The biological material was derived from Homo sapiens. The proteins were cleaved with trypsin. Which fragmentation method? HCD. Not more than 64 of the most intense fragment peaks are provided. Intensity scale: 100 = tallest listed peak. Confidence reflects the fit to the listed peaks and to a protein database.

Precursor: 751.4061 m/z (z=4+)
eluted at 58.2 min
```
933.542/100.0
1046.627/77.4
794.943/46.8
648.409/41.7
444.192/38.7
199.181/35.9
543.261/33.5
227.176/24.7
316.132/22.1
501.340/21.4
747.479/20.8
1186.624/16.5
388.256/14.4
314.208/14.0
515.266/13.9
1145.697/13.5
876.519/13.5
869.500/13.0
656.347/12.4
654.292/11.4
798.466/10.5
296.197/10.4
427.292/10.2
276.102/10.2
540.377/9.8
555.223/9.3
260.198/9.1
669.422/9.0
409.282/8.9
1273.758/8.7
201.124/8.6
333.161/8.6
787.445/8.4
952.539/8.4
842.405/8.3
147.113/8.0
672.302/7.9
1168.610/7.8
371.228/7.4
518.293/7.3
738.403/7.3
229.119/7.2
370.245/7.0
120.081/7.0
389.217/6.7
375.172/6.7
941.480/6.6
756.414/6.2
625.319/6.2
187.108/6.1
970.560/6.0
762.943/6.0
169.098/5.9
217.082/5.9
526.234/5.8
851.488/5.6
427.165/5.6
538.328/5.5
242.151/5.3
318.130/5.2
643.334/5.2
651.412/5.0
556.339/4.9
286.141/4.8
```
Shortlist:
- LLSLLEEATTDVEPAM(ox)QVIGEVFLQIK - 99%
PTMs: oxidation on M16
Intensity explained: 85%
Cleavages seen: 20 of 26
Protein: Rho guanine nucleotide exchange factor 38 (ARHGEF38, Q9NXL2)
Residues the ladder does not order: T9-D11, V12-E13, P14-M16
Assigned peaks: 120.08 [immonium F] | 147.11 [y1] | 169.10 [internal PA] | 199.18 [a2] | 201.12 [internal LS] | 217.08 [internal TD] | 227.18 [b2] | 229.12 [internal VE] | 242.15 [internal LQ] | 260.20 [y2] | 276.10 [internal M(ox)Q] | 286.14 [internal GEV] | 296.20 [b3-H2O] | 314.21 [b3] | 316.13 [internal PAM(ox)] | 318.13 [internal TTD] | 370.25 [y3-H2O] | 371.23 [y3-NH3] | 375.17 [internal M(ox)QV] | 388.26 [y3] | 389.22 [internal FLQ] | 409.28 [b4-H2O] | 427.29 [b4] | 444.19 [internal PAM(ox)Q] | 501.34 [y4] | 540.38 [b5] | 543.26 [internal PAM(ox)QV] | 648.41 [y5] | 651.41 [b6-H2O] | 656.35 [internal PAM(ox)QVI] | 669.42 [b6] | 747.48 [y6] | 762.94 [y14-CH4SO(2+)] | 794.94 [y14(2+)] | 798.47 [b7] | 851.49 [b8-H2O] | 869.50 [b8] | 876.52 [y7] | 933.54 [y8] | 952.54 [b9-H2O] | 1046.63 [y9] | 1145.70 [y10] | 1168.61 [b11-H2O] | 1186.62 [b11] | 1273.76 [y11]